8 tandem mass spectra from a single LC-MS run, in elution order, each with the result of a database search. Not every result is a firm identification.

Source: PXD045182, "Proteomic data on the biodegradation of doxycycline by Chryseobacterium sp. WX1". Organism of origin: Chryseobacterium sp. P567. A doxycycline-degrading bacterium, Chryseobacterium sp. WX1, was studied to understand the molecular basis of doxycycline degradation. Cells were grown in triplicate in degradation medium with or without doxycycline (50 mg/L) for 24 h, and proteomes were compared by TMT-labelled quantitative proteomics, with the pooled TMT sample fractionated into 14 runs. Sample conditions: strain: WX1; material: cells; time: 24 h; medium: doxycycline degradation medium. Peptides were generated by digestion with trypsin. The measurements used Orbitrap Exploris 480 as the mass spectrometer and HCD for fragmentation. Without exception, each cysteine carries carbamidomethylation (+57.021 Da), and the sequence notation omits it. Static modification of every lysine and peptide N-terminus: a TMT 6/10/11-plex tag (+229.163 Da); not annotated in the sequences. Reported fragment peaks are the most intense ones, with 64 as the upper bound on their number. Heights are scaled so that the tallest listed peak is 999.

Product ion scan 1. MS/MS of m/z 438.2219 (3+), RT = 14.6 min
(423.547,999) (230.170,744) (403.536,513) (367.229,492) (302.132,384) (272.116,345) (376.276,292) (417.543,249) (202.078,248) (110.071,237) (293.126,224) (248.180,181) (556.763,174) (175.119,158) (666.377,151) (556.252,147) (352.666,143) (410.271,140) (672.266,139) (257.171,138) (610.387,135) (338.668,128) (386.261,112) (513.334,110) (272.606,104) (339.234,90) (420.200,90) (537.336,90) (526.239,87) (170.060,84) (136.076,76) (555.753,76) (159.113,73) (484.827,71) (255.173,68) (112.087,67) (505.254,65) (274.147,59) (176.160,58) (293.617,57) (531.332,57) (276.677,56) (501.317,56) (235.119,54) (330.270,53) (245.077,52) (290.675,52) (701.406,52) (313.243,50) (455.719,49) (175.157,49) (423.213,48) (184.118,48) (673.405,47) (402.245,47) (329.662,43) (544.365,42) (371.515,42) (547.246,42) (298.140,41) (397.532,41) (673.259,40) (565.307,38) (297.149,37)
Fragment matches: nothing assigned
First choice: no peptide assigned

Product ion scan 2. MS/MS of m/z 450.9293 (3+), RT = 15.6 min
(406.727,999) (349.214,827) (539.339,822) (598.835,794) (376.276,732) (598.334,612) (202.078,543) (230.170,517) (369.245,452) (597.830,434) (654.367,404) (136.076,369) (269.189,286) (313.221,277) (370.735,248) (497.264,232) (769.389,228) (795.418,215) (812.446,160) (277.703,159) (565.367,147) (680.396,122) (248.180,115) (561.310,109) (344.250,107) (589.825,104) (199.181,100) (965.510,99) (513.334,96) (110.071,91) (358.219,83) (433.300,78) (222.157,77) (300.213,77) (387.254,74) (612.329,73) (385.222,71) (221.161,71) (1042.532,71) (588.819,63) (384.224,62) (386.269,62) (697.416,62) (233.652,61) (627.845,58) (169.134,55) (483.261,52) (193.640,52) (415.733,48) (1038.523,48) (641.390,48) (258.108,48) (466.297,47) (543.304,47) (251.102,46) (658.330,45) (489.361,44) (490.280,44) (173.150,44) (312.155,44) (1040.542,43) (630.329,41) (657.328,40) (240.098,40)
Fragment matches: b_5^2 (406.727); b_4^2 (349.214); y_2 (539.339); y_1 (376.276); intact tag (230.170); y_3 (654.367); imm(Y) (136.076); y_4 (769.389); b_5-NH3 (795.418); b_5 (812.446); b_3-NH3 (565.367); b_4-NH3 (680.396); y_6 (965.510); b_1 (386.269); b_4 (697.416); b_2-NH3^2 (233.652); y_6^2 (483.261); b_1^2 (193.640); b_2-NH3 (466.297); internal PVD (312.155)
First choice: RPVDDYK
Match confidence: confident, 98%
Specificity: one end was not made by the enzyme
Order not fixed by the main ion series: P2-V3

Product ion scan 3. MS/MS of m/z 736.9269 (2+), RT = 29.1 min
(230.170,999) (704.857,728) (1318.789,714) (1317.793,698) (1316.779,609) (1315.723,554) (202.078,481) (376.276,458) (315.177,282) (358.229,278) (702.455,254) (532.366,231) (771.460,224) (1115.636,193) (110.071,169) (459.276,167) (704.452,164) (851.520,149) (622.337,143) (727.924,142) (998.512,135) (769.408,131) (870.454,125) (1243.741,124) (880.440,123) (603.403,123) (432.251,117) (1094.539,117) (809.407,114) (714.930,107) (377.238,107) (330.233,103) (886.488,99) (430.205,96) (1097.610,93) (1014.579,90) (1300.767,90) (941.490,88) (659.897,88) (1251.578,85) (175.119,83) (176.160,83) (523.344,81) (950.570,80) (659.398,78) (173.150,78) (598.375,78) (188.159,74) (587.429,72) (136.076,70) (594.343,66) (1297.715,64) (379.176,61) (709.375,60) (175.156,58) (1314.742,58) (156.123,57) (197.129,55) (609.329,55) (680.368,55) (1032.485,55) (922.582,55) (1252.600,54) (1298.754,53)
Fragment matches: intact tag (230.170); y_1 (376.276); b_1 (358.229); y_3 (532.366); y_8 (1115.636); b_2 (459.276); y_5 (704.452); y_6 (851.520); b_3 (622.337); p-H2O^2 (727.924); b_7 (998.512); b_4 (769.408); b_5 (870.454); y_4 (603.403); a_1 (330.233); y_8-H2O (1097.610); y_7 (1014.579); b_6 (941.490); imm(Y) (136.076); a_3 (594.343)
First choice: QTYFTAGVK
Match confidence: confident, 99%
Specificity: one end was not made by the enzyme
Order not fixed by the main ion series: none

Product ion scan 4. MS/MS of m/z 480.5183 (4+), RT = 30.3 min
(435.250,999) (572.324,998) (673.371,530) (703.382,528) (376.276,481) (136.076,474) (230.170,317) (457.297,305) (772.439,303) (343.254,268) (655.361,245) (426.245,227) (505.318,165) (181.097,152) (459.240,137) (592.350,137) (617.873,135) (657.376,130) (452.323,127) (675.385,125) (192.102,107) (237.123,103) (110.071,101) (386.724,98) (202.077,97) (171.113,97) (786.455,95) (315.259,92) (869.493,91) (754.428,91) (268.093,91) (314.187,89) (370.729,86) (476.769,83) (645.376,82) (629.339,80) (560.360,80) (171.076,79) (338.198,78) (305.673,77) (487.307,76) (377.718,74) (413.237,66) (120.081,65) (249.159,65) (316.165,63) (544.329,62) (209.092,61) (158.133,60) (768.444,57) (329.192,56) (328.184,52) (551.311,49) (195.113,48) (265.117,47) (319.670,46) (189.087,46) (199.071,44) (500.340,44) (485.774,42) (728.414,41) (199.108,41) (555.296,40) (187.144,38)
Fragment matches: nothing assigned
First choice: no peptide assigned

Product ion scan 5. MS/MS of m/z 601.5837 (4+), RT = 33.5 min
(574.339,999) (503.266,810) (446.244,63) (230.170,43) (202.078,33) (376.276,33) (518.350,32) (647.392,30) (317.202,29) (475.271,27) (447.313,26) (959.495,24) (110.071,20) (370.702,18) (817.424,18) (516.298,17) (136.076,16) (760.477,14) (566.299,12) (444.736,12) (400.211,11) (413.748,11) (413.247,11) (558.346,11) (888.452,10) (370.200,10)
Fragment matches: intact tag (230.170); y_1 (376.276); y_3 (518.350); y_4 (647.392); y_2 (447.313); b_8 (959.495); b_6 (817.424); y_5 (760.477)
First choice: NIGSSEAAVVTAN(+0.98)AQIEAAK
Match confidence: likely, 75%
Lower-ranked matches: NIGSSEAAVVTANAQ(+0.98)IEAAK (unlikely, 15%)
From protein: HlyD family secretion protein (EU348_03475, A0A411DIT9)

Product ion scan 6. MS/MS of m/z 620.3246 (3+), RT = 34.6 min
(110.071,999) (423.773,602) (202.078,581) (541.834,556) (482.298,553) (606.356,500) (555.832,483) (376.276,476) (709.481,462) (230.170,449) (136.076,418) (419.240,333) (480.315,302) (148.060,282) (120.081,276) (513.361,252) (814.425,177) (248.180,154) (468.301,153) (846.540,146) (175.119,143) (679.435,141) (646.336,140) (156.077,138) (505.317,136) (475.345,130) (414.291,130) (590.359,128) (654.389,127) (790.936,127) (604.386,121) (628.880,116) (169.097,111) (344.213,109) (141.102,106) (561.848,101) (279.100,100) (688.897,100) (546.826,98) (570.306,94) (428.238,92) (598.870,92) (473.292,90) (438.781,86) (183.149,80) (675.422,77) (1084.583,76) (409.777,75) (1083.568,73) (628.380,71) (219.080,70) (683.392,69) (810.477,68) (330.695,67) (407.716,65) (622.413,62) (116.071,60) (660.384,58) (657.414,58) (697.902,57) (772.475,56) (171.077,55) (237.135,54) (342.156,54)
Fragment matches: imm(H) (110.071); b_6^2 (423.773); b_5 (709.481); intact tag (230.170); imm(Y) (136.076); b_7^2 (480.315); y_1 (148.060); b_3 (513.361); b_6 (846.540); b_2 (414.291); b_9^2 (590.359); b_10^2 (654.389); b_13^2 (790.936); b_8^2 (561.848); y_2 (279.100); b_11-H2O^2 (688.897); b_11^2 (697.902)
First choice: AIVPVHLYGQSADME
Match confidence: confident, 99%
Specificity: one end was not made by the enzyme
Order not fixed by the main ion series: A1-I2, P4-V5, A12-D13

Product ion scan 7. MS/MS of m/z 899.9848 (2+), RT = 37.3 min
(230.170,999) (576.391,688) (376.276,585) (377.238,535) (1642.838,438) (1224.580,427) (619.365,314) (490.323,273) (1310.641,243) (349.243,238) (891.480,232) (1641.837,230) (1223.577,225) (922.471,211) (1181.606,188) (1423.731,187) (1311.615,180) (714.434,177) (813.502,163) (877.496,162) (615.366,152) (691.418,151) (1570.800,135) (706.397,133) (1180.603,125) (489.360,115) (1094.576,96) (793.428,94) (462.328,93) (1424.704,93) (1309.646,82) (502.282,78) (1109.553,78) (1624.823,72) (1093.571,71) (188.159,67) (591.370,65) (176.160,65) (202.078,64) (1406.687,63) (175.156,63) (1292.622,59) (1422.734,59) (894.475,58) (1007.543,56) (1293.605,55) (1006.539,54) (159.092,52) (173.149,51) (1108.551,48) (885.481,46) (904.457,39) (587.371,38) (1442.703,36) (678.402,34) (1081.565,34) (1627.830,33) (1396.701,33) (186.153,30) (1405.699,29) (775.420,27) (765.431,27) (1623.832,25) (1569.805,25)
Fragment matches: nothing assigned
First choice: no peptide assigned

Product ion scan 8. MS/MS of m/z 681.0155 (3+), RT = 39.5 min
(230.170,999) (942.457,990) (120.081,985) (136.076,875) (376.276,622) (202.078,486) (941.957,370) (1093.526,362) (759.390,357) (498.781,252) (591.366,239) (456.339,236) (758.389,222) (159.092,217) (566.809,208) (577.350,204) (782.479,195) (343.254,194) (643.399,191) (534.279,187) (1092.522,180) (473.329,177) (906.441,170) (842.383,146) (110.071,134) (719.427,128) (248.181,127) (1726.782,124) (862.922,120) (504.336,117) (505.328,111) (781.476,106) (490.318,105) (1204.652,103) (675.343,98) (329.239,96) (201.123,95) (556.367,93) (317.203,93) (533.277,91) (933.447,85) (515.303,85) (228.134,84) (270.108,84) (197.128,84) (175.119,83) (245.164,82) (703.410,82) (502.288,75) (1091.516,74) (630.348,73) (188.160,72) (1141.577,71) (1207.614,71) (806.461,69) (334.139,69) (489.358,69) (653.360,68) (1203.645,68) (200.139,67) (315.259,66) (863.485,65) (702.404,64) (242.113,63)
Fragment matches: nothing assigned
First choice: no reliable match